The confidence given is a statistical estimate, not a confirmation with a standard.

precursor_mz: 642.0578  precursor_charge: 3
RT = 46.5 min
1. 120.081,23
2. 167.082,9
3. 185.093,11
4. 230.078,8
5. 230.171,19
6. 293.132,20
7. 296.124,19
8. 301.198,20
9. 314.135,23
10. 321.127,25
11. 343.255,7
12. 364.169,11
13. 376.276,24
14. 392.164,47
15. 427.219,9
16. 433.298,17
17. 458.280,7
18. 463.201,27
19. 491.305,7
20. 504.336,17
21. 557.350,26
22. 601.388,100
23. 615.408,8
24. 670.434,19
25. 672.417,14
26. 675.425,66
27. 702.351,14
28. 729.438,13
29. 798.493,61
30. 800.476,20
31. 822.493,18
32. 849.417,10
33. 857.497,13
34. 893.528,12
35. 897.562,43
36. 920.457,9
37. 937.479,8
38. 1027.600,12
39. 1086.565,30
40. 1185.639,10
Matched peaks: 376.28 (y(1)) | 433.30 (y(2)) | 504.34 (y(3)) | 601.39 (y(4)) | 301.20 (y(4)^2+) | 1027.60 (y(8)) | 458.28 (b(2)) | 557.35 (b(3)) | 670.43 (b(4)) | 798.49 (b(5)) | 897.56 (b(6)) | 167.08 (internal PS-H2O) | 185.09 (internal PS) | 296.12 (internal PSE-H2O) | 314.14 (internal PSE) | 427.22 (internal PSEL) | 230.17 (cleaved tag)
Putative peptide: [TMT6plex]-EVVLQVPSELPAGK[TMT6plex] (confident, 99%)
Mods: a TMT 6/10/11-plex tag on the N-terminus and a TMT 6/10/11-plex tag on K14; Molecular formula: C82[13C]8H152N18[15N]2O25; Precursor error: +3.6 ppm; Share of listed intensity explained: 51%; Protein match: Desmocollin 2 (Dsc2, D3ZJR7); Location: 34-47; Taxon: Rattus norvegicus; Residues the ladder does not order: E1-V2, P7-L10

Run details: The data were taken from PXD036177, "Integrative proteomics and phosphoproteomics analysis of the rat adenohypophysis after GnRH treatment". Sampled organism(s): Rattus norvegicus. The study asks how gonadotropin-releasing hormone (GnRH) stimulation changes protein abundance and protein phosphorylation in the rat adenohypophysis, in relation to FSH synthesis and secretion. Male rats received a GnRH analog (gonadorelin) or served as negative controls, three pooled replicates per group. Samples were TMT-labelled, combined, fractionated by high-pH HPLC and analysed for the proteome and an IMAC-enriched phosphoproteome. Sample details: material: adenohypophysis; multiplexed conditions: negative control and GnRH (gonadorelin) treated. Digestion of the proteins employed trypsin. The fragmentation method was HCD, and the measurements were made on Q Exactive HF.